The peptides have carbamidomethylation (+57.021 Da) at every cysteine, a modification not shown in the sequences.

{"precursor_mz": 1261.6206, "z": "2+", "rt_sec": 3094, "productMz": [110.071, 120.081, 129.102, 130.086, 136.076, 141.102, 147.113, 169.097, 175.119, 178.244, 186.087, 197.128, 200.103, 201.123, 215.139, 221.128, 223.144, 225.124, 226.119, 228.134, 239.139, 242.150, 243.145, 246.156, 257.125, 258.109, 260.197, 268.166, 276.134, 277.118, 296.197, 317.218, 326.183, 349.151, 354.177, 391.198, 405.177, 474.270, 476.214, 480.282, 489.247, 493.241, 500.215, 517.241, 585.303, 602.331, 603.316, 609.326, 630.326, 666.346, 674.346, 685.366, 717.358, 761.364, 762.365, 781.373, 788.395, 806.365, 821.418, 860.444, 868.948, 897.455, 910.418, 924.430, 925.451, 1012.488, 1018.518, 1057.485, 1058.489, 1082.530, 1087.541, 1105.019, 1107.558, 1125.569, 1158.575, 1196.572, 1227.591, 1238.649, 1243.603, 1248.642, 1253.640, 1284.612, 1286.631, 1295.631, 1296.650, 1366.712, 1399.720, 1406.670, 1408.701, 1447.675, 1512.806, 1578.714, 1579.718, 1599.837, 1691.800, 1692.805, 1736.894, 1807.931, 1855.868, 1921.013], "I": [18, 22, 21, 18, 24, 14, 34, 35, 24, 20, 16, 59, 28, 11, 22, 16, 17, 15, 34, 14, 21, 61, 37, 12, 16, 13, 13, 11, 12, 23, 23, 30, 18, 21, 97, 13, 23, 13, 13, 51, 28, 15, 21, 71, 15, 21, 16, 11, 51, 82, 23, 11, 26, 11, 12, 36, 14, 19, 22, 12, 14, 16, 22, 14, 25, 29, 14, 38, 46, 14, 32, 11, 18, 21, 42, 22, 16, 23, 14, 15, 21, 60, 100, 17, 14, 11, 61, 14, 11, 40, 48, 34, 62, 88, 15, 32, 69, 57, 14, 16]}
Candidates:
* ITVPAGQYIMYGK(+43.01)FEDGEYGIK | highly likely
Modified residues: carbamylation on K13 | Formula: C116H172N26O35S | Monoisotopic mass: 2521.2199 Da | Error: +2.7 ppm | Matched intensity: 36% | Backbone bonds with an ion: 14 of 21
Matched peaks: 120.08 F immonium; 129.10 y1-H2O; 130.09 y1-NH3; 136.08 Y immonium; 147.11 y1; 197.13 b2-H2O; 215.14 b2; 226.12 int PAG; 257.13 int AGQ; 260.20 y2; 268.17 int VPA; 296.20 b3-H2O; 317.22 y3; 349.15 int GQY; 354.18 int PAGQ; 480.28 y4; 517.24 int PAGQY; 609.33 y5; 630.33 int PAGQYI; 666.35 y6; 781.37 y7; 910.42 y8; 1057.49 y9; 1058.49 y9 isotope; 1105.02 y19^2+; 1196.57 y21-NH3^2+; 1579.72 y13; 1692.81 y14; 1855.87 y15

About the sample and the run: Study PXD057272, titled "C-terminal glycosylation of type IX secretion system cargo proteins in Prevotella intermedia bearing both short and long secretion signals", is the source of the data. Sampled organism(s): Prevotella intermedia ATCC 25611 = DSM 20706. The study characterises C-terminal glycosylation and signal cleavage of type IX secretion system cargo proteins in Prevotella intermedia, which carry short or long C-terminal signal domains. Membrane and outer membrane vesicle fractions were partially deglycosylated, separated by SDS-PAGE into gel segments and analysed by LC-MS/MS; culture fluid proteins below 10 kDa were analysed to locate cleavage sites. The sample: strain: ATCC 25611; medium: brain-heart infusion and tryptic soy broth with hemin, vitamin K and cysteine; time: 24 h growth. The digest was prepared with trypsin. The experiment used Orbitrap Fusion Lumos as its mass spectrometer.